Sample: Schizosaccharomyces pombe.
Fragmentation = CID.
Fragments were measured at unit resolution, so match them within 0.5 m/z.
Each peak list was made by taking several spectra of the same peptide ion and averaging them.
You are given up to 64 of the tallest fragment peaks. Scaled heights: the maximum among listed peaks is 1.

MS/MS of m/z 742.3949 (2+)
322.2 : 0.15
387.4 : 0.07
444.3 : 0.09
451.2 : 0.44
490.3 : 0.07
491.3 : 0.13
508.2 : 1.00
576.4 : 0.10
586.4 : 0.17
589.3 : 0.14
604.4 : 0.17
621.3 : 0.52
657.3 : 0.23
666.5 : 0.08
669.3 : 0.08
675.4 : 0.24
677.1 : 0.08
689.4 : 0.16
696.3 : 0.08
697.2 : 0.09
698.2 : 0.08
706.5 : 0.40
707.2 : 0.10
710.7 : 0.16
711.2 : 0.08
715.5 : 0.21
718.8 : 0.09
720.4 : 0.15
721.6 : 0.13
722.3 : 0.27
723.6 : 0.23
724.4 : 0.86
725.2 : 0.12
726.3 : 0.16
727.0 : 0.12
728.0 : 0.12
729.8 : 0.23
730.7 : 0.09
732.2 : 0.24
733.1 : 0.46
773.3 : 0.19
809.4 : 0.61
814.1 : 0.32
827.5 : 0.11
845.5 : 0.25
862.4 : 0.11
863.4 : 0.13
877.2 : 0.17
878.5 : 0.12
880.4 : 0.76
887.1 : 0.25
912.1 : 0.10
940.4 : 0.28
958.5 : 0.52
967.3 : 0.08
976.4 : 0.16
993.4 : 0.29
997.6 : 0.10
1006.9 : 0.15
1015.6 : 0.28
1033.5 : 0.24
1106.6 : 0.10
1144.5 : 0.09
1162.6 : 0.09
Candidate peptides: {"YTILIASTIGEM(ox)R": "99%"}
Modifications: oxidation on M12
Monoisotopic mass: 1482.7752 Da
Bonds covered: 9 of 12
Order not fixed by the main ion series: Y1-I3, M12-R13
Fragment assignments: 508.2 = y4, 880.4 = y8, 809.4 = y7, 621.3 = y5, 958.5 = b9-H2O, 733.1 = precursor-H2O 2+, 451.2 = y3, 993.4 = y9, 1015.6 = b10-H2O, 722.3 = y6, 845.5 = b8-H2O, 1033.5 = b10, 675.4 = b6, 657.3 = b6-H2O, 586.4 = b5-H2O, 604.4 = b5, 322.2 = y2, 863.4 = b8 or y8-NH3, 491.3 = b4, 862.4 = y8-H2O, 1106.6 = y10, 576.4 = a5, 1162.6 = b11, 490.3 = y4-H2O